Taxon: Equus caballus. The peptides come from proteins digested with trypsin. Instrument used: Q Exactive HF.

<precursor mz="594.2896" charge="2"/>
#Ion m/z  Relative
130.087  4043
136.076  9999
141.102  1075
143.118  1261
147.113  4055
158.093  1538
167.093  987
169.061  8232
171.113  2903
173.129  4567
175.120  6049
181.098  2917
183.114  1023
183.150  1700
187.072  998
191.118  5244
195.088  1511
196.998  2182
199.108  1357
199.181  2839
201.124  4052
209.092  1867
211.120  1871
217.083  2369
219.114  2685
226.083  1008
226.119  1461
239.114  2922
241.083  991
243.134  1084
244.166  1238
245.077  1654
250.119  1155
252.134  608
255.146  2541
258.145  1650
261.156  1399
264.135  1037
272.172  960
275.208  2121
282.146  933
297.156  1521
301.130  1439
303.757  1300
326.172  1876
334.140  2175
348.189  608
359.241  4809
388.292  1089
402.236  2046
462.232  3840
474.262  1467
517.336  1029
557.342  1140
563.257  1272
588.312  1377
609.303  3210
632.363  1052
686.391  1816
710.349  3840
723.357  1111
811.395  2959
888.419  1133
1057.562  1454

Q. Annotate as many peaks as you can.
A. 147.113: y1; 130.087: y1-NH3; 462.232: y5; 710.349: y7; 609.303: y6; 811.395: y8; 181.098: a2; 209.092: b2; 261.156: y2; 252.134: a3; 348.189: y3

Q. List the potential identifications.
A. (-17.03)-QPAPTTFGGSNK
Confidence: confident, 99%

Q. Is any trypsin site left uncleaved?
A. Zero missed sites.

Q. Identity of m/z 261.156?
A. The peak at m/z 261.156 comes from y2, that is, the last 2 residues (NK), charge 1+.

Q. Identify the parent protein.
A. Microtubule-associated protein (MAP4, A0A3Q2LJQ0), residues 1795 to 1806.